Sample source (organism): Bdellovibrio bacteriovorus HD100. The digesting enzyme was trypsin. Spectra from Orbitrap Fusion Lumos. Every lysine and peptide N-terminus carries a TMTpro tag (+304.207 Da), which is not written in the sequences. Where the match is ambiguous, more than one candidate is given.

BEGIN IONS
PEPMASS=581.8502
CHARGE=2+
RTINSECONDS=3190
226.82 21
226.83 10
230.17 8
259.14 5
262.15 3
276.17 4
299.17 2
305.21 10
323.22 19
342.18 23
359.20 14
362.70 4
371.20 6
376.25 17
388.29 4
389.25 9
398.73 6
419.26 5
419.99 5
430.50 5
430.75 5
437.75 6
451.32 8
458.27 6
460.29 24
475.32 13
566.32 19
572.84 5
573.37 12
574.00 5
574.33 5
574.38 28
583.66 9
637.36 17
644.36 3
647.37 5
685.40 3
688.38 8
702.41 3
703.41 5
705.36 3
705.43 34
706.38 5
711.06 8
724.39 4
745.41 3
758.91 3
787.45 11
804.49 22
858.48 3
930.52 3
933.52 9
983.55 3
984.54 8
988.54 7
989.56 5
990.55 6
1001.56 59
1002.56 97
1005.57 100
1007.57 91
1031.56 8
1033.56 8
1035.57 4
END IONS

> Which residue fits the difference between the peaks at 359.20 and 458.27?
The spacing of 99.07 matches valine (V), whose residue mass is 99.07.

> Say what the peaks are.
y2 at 262.15 | y3 at 359.20 | y4 at 458.27 | y6 at 688.38 | y7 at 787.45 | b1 at 376.25 | b2 at 475.32 | b3 at 574.38 | b4 at 705.43 | b5 at 804.49 | y3-17 at 342.18 | precursor-18^2 at 572.84 | cleaved tag at 305.21

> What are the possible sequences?
AVVMVPSR
Chance of being right: 0.99
Alternative assignments: none close

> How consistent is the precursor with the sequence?
Compared with the calculated m/z (581.8505), the error amounts to -0.5 ppm.